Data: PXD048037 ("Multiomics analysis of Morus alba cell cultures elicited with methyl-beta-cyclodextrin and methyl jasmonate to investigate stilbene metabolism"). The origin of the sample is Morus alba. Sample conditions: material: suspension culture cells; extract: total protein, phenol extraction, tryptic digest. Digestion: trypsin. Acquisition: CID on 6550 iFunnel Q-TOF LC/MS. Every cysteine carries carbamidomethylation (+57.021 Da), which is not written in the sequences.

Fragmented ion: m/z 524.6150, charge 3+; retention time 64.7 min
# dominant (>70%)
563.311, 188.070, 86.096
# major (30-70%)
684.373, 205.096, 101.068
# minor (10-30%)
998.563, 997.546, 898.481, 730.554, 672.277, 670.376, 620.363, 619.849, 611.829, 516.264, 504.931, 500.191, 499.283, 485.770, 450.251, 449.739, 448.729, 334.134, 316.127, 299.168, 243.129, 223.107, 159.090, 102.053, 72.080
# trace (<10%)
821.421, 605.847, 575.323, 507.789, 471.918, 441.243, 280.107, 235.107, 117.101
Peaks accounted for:
- y1, 205.10
- y2, 334.13
- b5, 516.26
- b9, 898.48
- b9^2+, 449.74
- b10, 997.55
- b10^2+, 499.28
- b11^2+, 563.31
- b12^2+, 619.85
- b13^2+, 684.37
- y2-H2O, 316.13
- AVQ internal, 299.17
- imm V, 72.08
- imm L/I, 86.10
- imm E, 102.05
- imm W, 159.09
Putative peptide: AHAVHPITAVQLEW (good)
Mods: none
Formula: C73H110N20O19
Calculated monoisotopic mass: 1570.8256 Da
Mass error: -1.6 ppm
Matched intensity: 58%
Observed mass: 1570.823 Da
Specificity: one end was not made by the enzyme
Order not fixed by the main ion series: A1-H5, P6-A9